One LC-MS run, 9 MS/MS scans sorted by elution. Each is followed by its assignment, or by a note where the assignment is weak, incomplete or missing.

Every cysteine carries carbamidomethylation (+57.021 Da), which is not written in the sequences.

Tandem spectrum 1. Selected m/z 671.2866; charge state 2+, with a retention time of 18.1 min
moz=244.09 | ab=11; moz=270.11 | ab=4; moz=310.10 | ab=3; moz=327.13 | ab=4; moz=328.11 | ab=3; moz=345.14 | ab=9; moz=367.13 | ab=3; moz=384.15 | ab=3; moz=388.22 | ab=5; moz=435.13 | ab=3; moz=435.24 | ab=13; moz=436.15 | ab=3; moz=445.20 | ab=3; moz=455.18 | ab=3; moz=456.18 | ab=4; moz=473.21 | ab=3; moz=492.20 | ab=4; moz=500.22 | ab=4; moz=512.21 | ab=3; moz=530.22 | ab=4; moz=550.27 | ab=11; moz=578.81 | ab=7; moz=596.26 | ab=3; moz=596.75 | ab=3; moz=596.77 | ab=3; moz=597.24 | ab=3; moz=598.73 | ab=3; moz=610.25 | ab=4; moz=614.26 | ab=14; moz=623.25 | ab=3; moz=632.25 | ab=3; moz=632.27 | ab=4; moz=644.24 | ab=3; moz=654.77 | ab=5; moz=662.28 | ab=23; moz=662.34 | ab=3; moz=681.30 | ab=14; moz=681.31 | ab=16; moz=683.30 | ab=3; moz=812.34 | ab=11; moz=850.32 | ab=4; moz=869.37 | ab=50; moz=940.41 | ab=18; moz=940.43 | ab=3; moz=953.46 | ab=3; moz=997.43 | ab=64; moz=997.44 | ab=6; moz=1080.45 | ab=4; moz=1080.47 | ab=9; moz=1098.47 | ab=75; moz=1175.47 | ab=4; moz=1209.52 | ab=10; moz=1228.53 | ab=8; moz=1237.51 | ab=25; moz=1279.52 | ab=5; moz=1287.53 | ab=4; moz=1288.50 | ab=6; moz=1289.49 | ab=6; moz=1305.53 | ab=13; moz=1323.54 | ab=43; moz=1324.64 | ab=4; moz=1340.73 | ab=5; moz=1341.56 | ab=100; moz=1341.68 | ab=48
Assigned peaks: 435.24 -> y3 +CKK; 550.27 -> y4 +D; 681.30 -> y5 +M; 812.34 -> y6 +M; 869.37 -> y7 +G; 940.41 -> y8 +A; 997.43 -> y9 +G; 1098.47 -> y10 +T; 614.26 -> y11^2 +Q(deam); 244.09 -> b2 +NQ(deam); 345.14 -> b3 +T; 530.22 -> b6 +GAG; 1080.45 -> y10-H2O; 1209.52 -> y11-H2O; 327.13 -> b3-H2O; 328.11 -> b3-NH3; 384.15 -> b4-H2O; 512.21 -> b6-H2O; 644.24 -> b7-NH3; 662.28 -> parent-H2O^2; 1341.56 -> parent
Interpretation: NQ(deam)TGAGMMDCKK (0.98)
Error: +4.7 ppm; Intensity explained: 60%; Residues whose order the peaks leave open: C10-K12

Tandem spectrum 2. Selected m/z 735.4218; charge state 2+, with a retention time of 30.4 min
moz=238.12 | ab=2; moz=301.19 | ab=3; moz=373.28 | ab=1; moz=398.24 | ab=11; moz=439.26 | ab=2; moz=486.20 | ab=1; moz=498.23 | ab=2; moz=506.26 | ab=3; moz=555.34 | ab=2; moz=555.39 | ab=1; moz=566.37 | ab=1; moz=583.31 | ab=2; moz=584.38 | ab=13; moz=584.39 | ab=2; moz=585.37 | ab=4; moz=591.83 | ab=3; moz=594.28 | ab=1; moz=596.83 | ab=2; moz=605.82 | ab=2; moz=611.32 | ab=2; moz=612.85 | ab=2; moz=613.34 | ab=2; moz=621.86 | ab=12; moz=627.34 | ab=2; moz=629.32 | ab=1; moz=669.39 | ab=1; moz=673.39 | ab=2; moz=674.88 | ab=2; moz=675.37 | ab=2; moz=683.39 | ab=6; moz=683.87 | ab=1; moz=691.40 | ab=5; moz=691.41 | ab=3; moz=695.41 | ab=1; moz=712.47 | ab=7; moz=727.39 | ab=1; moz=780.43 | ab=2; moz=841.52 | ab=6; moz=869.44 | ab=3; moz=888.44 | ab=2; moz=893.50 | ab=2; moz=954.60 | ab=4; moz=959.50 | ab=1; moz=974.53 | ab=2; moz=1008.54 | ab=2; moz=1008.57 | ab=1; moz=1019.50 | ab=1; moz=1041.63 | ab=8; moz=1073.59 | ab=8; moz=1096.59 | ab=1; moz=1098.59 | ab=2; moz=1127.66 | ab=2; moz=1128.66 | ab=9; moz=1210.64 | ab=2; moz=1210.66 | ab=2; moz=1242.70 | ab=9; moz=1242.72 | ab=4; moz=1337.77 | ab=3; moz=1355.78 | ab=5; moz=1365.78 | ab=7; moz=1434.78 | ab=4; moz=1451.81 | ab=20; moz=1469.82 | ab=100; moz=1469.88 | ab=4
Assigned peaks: 373.28 -> y3 +IIK; 584.38 -> y5 +PN; 712.47 -> y6 +K; 841.52 -> y7 +E; 954.60 -> y8 +L; 1041.63 -> y9 +S; 1128.66 -> y10 +S; 1242.70 -> y11 +N; 621.86 -> y11^2; 1355.78 -> y12 +L; 629.32 -> b6; 1210.64 -> b11; 605.82 -> b11^2; 612.85 -> y11-H2O^2; 613.34 -> y11-NH3^2; 1337.77 -> y12-H2O; 669.39 -> y12-H2O^2; 498.23 -> b5-H2O; 611.32 -> b6-H2O; 869.44 -> b8-NH3; 596.83 -> b11-H2O^2; 1469.82 -> parent
Interpretation: NLNSSLEKPNIIK (0.99)
Error: +2.8 ppm; Intensity explained: 60%; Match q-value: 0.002; Residues whose order the peaks leave open: P9-N10, I12-K13

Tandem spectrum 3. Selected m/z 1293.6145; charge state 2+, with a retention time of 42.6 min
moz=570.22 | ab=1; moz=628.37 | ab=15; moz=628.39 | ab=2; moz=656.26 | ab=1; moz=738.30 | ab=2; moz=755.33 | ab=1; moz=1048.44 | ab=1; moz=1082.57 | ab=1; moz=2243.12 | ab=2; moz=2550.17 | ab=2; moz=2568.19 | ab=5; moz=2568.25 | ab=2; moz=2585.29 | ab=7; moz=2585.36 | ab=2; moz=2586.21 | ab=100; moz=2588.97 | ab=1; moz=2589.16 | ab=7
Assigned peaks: 628.37 -> y6; 1048.44 -> b11; 570.22 -> b6-NH3; 656.26 -> b7-H2O; 755.33 -> b8-H2O
Interpretation: NNDGSVSVSSTPNQDNPLMPVADVK via the M+1 peak (0.45) / NNDGSVSVSSTPNQ(deam)DNPLMPVADVK (0.05) / NNDGSVSVSSTPN(deam)QDNPLMPVADVK (0.05)

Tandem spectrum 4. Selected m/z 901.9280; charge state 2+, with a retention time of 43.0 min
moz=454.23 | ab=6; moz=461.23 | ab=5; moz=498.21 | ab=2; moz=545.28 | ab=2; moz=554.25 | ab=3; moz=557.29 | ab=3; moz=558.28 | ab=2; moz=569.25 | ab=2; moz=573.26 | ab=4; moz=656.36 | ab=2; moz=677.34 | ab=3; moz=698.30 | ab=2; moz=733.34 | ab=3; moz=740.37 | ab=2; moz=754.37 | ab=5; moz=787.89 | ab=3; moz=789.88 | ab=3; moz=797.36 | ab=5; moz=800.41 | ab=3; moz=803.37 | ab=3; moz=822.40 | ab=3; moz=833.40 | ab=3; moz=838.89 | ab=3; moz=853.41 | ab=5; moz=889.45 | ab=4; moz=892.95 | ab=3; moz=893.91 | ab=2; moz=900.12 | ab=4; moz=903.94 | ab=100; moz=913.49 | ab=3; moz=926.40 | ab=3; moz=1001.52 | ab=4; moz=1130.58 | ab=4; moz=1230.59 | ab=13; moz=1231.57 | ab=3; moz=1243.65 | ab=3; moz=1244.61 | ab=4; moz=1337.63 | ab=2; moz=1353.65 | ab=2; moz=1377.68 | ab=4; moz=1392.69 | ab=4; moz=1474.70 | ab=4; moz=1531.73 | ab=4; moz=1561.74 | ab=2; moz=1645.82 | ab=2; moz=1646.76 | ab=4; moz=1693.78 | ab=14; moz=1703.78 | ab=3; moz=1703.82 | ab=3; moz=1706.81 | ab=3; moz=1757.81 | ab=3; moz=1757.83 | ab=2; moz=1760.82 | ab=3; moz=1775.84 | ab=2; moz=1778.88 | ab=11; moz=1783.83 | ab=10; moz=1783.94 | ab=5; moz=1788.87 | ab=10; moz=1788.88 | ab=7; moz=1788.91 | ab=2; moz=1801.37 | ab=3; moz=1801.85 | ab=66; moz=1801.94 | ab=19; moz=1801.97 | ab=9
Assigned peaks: 1230.59 -> y11; 1474.70 -> y13 +PF; 1531.73 -> y14 +G; 1646.76 -> y15 +N(deam); 1703.78 -> y16 +G; 573.26 -> b6; 557.29 -> y5-H2O; 558.28 -> y5-NH3
Interpretation: VGN(deam)GPFPSELDNELGEK (0.80)

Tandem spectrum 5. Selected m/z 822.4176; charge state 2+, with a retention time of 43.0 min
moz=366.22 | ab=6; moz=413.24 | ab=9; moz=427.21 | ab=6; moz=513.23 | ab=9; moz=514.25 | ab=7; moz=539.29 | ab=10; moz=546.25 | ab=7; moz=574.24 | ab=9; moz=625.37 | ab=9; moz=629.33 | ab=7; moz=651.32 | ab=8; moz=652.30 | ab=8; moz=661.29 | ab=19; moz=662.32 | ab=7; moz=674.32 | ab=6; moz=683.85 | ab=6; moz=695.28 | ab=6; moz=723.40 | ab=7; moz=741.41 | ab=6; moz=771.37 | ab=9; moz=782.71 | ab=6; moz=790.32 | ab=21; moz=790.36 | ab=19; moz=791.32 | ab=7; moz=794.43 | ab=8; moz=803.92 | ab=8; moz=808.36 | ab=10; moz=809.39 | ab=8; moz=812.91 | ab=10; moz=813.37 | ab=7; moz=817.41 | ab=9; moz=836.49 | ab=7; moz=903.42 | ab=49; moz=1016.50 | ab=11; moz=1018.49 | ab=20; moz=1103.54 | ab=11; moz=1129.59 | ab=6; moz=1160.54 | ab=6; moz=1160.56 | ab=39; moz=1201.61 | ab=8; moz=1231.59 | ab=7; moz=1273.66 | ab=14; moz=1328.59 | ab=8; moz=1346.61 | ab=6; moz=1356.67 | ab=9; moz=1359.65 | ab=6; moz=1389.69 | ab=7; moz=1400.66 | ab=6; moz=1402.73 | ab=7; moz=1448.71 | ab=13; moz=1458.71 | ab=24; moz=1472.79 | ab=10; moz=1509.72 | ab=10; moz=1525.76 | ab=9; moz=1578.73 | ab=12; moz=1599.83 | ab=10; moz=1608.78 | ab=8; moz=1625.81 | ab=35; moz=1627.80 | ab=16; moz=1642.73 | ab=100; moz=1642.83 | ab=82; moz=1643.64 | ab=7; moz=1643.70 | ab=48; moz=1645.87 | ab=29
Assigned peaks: 546.25 -> y4; 661.29 -> y5 +D; 790.32 -> y6 +E; 903.42 -> y7 +L; 1016.50 -> y8 +I; 1103.54 -> y9 +S; 1160.56 -> y10 +G; 1231.59 -> y11 +A; 1346.61 -> y12 +N(deam); 413.24 -> b4; 741.41 -> b8; 1328.59 -> y12-H2O; 723.40 -> b8-H2O; 836.49 -> b9-H2O
Interpretation: LAIN(deam)AGSILEDENQR (0.95)
Error: +2.7 ppm; Intensity explained: 23%; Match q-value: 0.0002; Residues whose order the peaks leave open: L1-I3, E12-R15

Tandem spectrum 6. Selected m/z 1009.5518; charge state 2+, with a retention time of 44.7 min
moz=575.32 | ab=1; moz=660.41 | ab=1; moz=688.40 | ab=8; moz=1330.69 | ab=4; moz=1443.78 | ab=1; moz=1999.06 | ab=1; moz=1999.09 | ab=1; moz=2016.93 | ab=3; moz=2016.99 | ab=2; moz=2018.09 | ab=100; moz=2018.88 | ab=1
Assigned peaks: 1330.69 -> y12; 1443.78 -> y13 +L; 575.32 -> b5; 688.40 -> b6 +L; 660.41 -> a6; 2018.09 -> parent
Interpretation: KAEVFLPEQ(deam)ESGSLILTR (0.45)

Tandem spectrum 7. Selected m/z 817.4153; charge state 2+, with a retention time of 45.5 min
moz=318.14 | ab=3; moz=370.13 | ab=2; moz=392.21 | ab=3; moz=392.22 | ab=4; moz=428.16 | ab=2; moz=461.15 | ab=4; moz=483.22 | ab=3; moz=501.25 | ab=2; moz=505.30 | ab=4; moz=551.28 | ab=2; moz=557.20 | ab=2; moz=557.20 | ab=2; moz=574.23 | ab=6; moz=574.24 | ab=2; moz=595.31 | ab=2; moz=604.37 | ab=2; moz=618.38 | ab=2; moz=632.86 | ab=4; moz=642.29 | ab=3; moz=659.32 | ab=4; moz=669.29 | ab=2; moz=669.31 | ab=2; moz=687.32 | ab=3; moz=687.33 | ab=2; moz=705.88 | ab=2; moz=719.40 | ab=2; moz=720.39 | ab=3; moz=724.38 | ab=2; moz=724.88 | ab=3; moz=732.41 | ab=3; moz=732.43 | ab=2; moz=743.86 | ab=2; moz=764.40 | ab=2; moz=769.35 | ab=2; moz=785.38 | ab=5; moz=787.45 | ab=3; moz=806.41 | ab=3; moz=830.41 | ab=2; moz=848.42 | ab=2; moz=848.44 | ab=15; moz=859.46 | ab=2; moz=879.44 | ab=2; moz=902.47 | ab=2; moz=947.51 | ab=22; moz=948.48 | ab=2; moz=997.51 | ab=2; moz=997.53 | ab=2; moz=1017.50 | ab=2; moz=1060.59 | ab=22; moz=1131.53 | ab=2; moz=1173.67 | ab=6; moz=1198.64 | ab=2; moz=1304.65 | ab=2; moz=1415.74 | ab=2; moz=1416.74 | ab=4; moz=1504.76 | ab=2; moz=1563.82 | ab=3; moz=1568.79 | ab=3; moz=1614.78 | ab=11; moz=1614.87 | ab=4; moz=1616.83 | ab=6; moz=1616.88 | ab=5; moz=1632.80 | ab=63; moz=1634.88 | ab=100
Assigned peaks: 392.22 -> y4; 505.30 -> y5 +I; 604.37 -> y6 +V; 719.40 -> y7 +D; 848.44 -> y8 +E; 947.51 -> y9 +V; 1060.59 -> y10 +L; 1173.67 -> y11 +L; 724.38 -> y13^2 +NC; 461.15 -> b4; 574.23 -> b5 +L; 687.32 -> b6 +L; 830.41 -> y8-H2O; 557.20 -> b5-NH3; 669.31 -> b6-H2O; 769.35 -> b7-NH3; 659.32 -> a6; 501.25 -> internal NCLL; 724.88 -> y13^2+i
Interpretation: GQ(deam)NCLLVEDVITSGK (0.70) / GQN(deam)CLLVEDVITSGK (0.25)

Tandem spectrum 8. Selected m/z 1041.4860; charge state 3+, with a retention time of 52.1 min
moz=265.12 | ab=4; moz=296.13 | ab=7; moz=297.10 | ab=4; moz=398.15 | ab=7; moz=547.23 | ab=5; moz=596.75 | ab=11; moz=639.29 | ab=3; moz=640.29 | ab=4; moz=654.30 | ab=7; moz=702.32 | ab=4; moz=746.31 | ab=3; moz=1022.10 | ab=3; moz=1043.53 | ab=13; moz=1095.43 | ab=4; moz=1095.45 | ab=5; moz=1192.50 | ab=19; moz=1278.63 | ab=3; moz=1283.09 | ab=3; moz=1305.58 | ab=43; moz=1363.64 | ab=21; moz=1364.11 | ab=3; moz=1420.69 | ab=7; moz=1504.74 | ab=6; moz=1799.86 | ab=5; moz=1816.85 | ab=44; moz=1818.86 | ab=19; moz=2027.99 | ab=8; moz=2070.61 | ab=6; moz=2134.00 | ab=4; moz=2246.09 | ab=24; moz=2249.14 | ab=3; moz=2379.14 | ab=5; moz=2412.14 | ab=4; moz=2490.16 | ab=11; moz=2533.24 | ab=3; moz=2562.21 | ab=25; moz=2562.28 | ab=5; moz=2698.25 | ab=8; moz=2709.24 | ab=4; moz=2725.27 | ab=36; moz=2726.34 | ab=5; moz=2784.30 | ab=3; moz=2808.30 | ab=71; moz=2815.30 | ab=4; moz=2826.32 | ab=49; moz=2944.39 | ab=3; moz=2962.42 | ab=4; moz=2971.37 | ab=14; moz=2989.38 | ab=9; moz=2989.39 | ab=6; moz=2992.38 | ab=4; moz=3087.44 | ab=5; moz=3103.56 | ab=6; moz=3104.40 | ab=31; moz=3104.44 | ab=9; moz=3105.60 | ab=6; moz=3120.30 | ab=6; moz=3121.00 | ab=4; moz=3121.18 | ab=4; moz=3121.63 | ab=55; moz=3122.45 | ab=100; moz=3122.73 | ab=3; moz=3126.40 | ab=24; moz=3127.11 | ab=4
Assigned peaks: 296.13 -> y2 +YN; 1816.85 -> y15; 1095.45 -> b9; 1192.50 -> b10 +P; 596.75 -> b10^2; 1305.58 -> b11 +I; 2246.09 -> b19; 2562.21 -> b22 +MNA; 2725.27 -> b23 +Y; 2826.32 -> b24 +T; 2989.38 -> b25 +Y; 2944.39 -> y25-NH3; 2808.30 -> b24-H2O; 2971.37 -> b25-H2O; 265.12 -> internal YT
Interpretation: CFDSNDKEVPIPPNYKDLIMNAYTYN via the M+1 peak (0.25) / CFDSNDKEVPIPPNYKDLIMN(deam)AYTYN (0.20) / CFDSNDKEVPIPPNYKDLIMNAYTYN(deam) (0.10)

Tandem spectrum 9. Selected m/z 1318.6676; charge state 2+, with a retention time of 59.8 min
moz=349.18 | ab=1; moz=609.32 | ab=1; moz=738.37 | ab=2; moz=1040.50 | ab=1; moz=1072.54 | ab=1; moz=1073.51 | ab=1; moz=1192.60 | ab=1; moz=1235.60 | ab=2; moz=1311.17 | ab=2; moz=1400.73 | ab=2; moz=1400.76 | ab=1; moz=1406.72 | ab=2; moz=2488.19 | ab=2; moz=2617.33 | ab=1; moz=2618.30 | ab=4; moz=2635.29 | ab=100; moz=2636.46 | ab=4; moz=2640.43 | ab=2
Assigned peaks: 349.18 -> y3 +SDK; 609.32 -> y5 +FL; 738.37 -> y6 +E; 1400.73 -> y12; 1072.54 -> b9; 1235.60 -> b10 +Y
Interpretation: EMVILTQEQYPQPINIEFLSDK via the M+1 peak (0.45) / EMVILTQEQ(deam)YPQPINIEFLSDK (0.05) / EMVILTQ(deam)EQYPQPINIEFLSDK (0.05)

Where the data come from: Taxon: Chryseobacterium nematophagum. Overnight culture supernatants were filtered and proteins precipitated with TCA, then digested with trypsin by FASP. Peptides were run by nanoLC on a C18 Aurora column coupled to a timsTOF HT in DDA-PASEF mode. Sample details: material: culture supernatant (secreted proteins); time: overnight culture; extract: TCA precipitation. Peptides were produced with trypsin as the protease. Recorded on timsTOF HT.